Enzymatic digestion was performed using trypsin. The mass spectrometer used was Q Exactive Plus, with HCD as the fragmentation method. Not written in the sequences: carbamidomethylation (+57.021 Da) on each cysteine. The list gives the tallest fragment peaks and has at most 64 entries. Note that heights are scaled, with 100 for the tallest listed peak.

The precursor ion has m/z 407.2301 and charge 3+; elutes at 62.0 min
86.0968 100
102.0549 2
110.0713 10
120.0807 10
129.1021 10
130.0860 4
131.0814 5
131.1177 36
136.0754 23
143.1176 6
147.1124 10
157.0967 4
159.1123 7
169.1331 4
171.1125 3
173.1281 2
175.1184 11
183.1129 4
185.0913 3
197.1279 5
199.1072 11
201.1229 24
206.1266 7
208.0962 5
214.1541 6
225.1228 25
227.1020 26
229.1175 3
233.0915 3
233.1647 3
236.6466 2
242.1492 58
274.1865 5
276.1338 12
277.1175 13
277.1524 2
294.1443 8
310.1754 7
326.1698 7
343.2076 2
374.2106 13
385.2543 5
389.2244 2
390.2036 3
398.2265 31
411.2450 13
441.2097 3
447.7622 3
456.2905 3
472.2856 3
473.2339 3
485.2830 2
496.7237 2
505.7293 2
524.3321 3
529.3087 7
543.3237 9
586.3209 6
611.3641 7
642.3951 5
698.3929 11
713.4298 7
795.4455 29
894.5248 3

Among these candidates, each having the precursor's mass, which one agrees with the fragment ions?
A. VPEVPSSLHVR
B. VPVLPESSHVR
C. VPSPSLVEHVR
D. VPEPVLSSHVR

Result: A, VPEVPSSLHVR.

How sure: firm
Ion assignments:
| m/z | ion |
|---|---|
| 175.12 | y1 |
| 274.19 | y2 |
| 411.25 | y3 |
| 206.13 | y3++ |
| 524.33 | y4 |
| 611.36 | y5 |
| 698.39 | y6 |
| 795.45 | y7 |
| 398.23 | y7++ |
| 447.76 | y8++ |
| 374.21 | y10+++ |
| 197.13 | b2 |
| 326.17 | b3 |
| 389.22 | y7-H2O++ |
| 169.13 | a2 |
| 86.10 | immonium L/I |
| 102.05 | immonium E |
| 110.07 | immonium H |